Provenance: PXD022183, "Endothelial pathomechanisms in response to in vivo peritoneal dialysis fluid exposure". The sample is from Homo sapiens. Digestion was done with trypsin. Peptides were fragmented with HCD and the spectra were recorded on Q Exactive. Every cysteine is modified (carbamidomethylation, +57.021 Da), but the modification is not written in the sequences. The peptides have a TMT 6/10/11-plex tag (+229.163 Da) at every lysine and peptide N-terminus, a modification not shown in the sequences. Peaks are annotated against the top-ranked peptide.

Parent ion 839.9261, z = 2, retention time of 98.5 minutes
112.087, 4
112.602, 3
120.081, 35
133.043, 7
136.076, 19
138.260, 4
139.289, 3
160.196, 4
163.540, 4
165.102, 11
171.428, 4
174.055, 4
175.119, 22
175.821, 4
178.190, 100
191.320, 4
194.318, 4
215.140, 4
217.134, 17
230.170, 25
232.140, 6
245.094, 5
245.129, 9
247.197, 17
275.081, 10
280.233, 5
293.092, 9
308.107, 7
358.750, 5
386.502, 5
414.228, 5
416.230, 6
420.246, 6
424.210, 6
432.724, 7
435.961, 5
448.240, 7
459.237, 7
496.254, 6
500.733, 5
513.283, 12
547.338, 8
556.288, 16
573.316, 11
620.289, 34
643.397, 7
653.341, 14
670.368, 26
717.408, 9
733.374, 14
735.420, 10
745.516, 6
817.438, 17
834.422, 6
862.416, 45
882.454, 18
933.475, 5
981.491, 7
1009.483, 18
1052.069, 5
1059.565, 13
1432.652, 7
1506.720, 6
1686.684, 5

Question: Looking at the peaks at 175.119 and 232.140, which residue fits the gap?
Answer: The two peaks differ by 57.021; this matches glycine (G), residue mass 57.021.

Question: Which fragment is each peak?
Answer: immonium R-17 (112.09), immonium F (120.08), y1 (175.12), whole tag (230.17), y2 (232.14), a1 (420.25), b1 (448.24), y4-17 (459.24), int PPPFG (496.25), y5-17 (556.29), y5 (573.32), b3 (620.29), y6-17 (653.34), y6 (670.37), b4 (733.37), y7 (817.44), a5 (834.42), b5 (862.42), a6 (981.49), b6 (1009.48), y9 (1059.57)

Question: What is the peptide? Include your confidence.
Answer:
* W[Dioxidation]GDIEFPPPFGR 90%

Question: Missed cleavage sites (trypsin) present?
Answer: There are none.

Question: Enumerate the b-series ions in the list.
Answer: b1, b3, b4, b5 and b6.